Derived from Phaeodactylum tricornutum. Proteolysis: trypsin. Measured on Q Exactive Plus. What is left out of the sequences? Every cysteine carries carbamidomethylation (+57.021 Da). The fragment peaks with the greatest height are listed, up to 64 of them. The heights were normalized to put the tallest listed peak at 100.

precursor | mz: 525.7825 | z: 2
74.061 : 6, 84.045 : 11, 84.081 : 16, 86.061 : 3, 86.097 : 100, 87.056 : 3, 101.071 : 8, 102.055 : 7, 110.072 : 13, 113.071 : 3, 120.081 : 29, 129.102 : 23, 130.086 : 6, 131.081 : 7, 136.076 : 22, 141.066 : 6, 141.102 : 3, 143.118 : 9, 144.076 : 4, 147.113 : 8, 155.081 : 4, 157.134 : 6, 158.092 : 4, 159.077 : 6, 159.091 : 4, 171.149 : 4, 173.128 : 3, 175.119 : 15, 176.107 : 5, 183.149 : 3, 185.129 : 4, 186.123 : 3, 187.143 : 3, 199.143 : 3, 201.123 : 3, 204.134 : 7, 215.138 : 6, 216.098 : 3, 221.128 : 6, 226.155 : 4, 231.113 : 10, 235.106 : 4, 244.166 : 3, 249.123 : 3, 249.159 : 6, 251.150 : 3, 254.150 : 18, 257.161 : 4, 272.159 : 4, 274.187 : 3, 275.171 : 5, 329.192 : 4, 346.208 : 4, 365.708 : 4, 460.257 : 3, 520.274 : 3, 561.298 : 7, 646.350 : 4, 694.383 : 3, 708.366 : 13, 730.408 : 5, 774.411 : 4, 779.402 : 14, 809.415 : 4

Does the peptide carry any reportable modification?
No reportable modification.

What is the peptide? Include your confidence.
GTIAFTNAAGK - almost certain, 99%

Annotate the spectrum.
imm(L/I): 86.097
imm(F): 120.081
y1-H2O: 129.102
b3-H2O: 254.150
imm(K-NH3): 84.081
y8: 779.402
y7: 708.366
int FT-H2O: 231.113
y1: 147.113
y6: 561.298
y2: 204.134
a2: 131.081
y1-NH3: 130.086
int FT-CO: 221.128
imm(T): 74.061
b2: 159.077
b2-H2O: 141.066
int IA-CO: 157.134
int TI: 215.138
y3: 275.171
int IA: 185.129
y3-H2O: 257.161
y4: 346.208
b3: 272.159
int TI-CO: 187.143
a3: 244.166
int TN: 216.098
imm(N): 87.056
int FT: 249.123
y2-H2O: 186.123